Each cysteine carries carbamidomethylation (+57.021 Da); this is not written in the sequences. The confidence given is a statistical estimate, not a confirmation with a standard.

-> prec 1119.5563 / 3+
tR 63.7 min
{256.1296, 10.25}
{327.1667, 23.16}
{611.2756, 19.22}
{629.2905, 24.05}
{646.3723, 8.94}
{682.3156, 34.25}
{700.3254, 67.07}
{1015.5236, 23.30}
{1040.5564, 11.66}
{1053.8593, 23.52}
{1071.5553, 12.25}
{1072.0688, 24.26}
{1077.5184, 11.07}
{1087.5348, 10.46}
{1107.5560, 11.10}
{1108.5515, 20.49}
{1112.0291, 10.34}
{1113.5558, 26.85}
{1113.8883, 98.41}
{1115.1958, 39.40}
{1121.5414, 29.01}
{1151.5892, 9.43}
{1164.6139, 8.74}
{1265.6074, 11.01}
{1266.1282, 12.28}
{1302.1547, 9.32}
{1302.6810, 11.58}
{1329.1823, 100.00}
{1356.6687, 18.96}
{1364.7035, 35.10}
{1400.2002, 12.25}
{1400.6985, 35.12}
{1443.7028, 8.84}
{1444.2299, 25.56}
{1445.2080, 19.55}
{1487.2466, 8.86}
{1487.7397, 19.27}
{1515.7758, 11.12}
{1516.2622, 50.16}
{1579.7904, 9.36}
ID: PTGAGSSAAPTMWLGAQNGWLYVHSAVANWKK (confidence 0.90)
Molecular formula: C153H226N42O42S
Error: -2.7 ppm
Matched intensity: 62%
Bonds covered: 13 of 31
Protein match: C-Jun-amino-terminal kinase-interacting protein 3 (MAPK8IP3, Q9UPT6)
Organism: Homo sapiens
Order taken from the database: P1-T2, P10-M12, L14-L21, Y22-V23, H24-V27, A28-K32
Peak assignments:
b3: 256.1296
b4: 327.1667
b8-H2O: 611.2756
b8: 629.2905
y5: 646.3723
b9-H2O: 682.3156
b9: 700.3254
y9: 1040.5564
y19(2+): 1071.5553
p-H2O(3+): 1113.5558
p-NH3(3+): 1113.8883
y20(2+): 1164.6139
y11: 1302.6810
y23(2+): 1329.1823
y24(2+): 1364.7035
y25(2+): 1400.2002
y25(2+) isotope: 1400.6985
y26(2+): 1443.7028
y27(2+): 1487.2466
y27(2+) isotope: 1487.7397
y28(2+): 1515.7758
y30(2+): 1579.7904

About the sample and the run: Species of origin: Homo sapiens. Fragmented by HCD.